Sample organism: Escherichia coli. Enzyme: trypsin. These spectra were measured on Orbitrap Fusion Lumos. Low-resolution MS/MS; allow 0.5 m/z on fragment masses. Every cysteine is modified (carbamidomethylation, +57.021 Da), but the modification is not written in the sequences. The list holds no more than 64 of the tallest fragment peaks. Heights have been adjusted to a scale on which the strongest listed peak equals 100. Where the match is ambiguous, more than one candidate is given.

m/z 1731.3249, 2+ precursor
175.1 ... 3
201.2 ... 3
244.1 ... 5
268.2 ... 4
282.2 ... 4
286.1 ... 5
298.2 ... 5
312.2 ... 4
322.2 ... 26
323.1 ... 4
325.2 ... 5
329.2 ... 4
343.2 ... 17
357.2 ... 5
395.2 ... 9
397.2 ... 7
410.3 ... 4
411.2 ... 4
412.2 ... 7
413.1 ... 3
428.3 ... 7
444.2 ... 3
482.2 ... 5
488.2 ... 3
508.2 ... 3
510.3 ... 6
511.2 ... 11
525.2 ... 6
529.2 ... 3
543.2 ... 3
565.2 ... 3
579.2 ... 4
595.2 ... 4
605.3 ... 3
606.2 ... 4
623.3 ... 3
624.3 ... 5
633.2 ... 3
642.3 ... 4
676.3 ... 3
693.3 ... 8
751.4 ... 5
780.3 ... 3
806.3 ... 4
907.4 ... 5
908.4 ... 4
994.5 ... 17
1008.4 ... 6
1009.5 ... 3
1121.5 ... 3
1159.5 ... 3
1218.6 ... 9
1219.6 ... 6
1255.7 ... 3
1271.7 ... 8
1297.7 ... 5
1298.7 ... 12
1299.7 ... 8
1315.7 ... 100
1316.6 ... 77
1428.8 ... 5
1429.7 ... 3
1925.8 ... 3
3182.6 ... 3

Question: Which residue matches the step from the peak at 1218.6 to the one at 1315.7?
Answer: The match is proline (P): gap 97.1, residue mass 97.1.

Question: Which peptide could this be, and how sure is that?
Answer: VGADISVVGYDDTEDSSCYIPPLTTIKQDFR, 98%

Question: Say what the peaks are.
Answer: {"y1": 175.1, "y2": 322.2, "b4-H2O": 325.2, "b4": 343.2, "a5": 428.3, "b6-H2O": 525.2, "b6": 543.2, "y4": 565.2, "b7-H2O": 624.3, "b7": 642.3, "y5-NH3": 676.3, "y5": 693.3, "b9-H2O": 780.3, "y6": 806.3, "y7": 907.4, "y8": 1008.4, "y8 M+1": 1009.5, "y9": 1121.5, "y10": 1218.6, "y10 M+1": 1219.6, "y11-H2O": 1297.7, "y11-NH3": 1298.7, "y11-NH3 M+1": 1299.7, "y11": 1315.7, "y11 M+1": 1316.6, "y12": 1428.8, "y12 M+1": 1429.7, "y16": 1925.8}

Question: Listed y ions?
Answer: y1, y2, y4, y5, y6, y7, y8, y9, y10, y11, y12 and y16.

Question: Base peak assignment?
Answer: Identity of m/z 1315.7: y11 - the last 11 residues (PPLTTIKQDFR), charge 1+.